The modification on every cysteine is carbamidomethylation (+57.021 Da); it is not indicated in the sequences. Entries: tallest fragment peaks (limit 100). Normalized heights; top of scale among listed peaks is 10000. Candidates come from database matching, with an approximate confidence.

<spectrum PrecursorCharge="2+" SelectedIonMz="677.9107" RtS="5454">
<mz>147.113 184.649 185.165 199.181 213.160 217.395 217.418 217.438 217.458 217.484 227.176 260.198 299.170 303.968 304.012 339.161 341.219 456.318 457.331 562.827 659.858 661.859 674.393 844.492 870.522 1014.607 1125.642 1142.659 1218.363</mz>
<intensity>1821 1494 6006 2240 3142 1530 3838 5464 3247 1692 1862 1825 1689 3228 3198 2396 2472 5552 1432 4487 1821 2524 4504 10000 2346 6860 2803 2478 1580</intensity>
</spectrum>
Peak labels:
  147.113 y1
  185.165 a2
  213.160 b2
  260.198 y2
  299.170 internal QGL
  341.219 b3
  456.318 y4
  562.827 y11-H2O^2+
  674.393 y6
  844.492 y8
  1014.607 y10
  1125.642 y11-NH3
  1142.659 y11
Potential peptides:
1) IVQGLGLSMPVLK, almost certain, 99%
Modified residues: none; Molecular formula: C62H111N15O16S; Theoretical neutral mass: 1353.8054 Da; Intensity explained: 57%; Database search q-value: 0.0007; Source protein: Uncharacterized protein isoform X1 (LOC141380947, A0AC58IY22); Residues: 236-248; Species: Danio rerio; Stretches of unproven order: I1-V2, G4-L5, G6-L7, S8-M9, P10-V11

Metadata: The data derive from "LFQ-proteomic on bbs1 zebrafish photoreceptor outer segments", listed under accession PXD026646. Sample organism: Danio rerio. The sample: material: photoreceptor outer segments (retina); genotype: wild type sibling; time: adult, 5 months; extract: sucrose gradient enriched outer segments. enzyme=trypsin. Which instrument and fragmentation? Q Exactive HF and HCD.